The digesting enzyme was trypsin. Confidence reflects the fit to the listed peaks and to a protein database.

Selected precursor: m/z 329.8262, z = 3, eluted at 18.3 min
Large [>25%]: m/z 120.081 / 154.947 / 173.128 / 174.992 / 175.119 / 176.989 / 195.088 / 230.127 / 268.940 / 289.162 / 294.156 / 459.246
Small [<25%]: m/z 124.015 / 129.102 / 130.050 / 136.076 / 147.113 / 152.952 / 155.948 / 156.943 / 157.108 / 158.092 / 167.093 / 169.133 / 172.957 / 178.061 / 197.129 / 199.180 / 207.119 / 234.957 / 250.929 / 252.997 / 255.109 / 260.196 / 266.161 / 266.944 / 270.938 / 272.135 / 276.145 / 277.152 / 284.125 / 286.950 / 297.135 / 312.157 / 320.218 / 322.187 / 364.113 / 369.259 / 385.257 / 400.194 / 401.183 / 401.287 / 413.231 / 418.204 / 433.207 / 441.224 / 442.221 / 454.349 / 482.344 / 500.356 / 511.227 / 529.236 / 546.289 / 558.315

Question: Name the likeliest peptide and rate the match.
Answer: GHVFEENR
Conf.: firm
Alternatives: none close

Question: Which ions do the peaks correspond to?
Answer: 120.081 -> imm(F); 157.108 -> y1-H2O; 158.092 -> y1-NH3; 167.093 -> a2; 175.119 -> y1; 195.088 -> b2; 266.161 -> a3; 272.135 -> y2-NH3; 276.145 -> b3-H2O; 289.162 -> y2; 294.156 -> b3; 400.194 -> y3-H2O; 413.231 -> a4; 418.204 -> y3; 441.224 -> b4; 529.236 -> y4-H2O

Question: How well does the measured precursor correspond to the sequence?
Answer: With a calculated m/z of 329.8263, the error comes to -0.2 ppm.